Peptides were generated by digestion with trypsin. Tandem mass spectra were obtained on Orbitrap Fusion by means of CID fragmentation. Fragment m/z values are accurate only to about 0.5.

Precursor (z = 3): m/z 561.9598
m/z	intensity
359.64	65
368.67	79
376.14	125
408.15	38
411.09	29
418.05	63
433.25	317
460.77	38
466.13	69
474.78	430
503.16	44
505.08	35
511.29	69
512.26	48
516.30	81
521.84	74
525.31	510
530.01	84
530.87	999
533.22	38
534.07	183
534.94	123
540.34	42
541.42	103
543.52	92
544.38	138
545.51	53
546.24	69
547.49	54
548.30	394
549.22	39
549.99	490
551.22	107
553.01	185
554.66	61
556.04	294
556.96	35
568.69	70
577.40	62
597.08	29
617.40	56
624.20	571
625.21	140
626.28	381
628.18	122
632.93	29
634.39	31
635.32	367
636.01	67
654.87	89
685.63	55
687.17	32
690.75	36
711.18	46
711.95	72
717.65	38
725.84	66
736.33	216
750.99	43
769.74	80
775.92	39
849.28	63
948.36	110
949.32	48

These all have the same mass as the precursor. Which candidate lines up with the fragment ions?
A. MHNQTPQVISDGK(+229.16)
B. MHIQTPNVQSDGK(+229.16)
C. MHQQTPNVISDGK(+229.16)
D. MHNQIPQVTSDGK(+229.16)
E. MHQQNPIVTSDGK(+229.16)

MHNQIPQVTSDGK(+229.16), labeled D.

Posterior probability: 99%
Fragment annotation: 376.14 = y1+, 433.25 = y2+, 548.30 = y3+, 635.32 = y4+, 736.33 = y5+, 530.87 = y8++, 511.29 = b4+, 624.20 = b5+, 849.28 = b7+, 948.36 = b8+, 474.78 = b8++, 525.31 = b9++, 568.69 = b10++, 626.28 = b11++, 654.87 = b12++, 516.30 = b9-H2O++, 556.04 = parent-H2O+++, 549.22 = y3+ 13C, 625.21 = b5+ 13C, 949.32 = b8+ 13C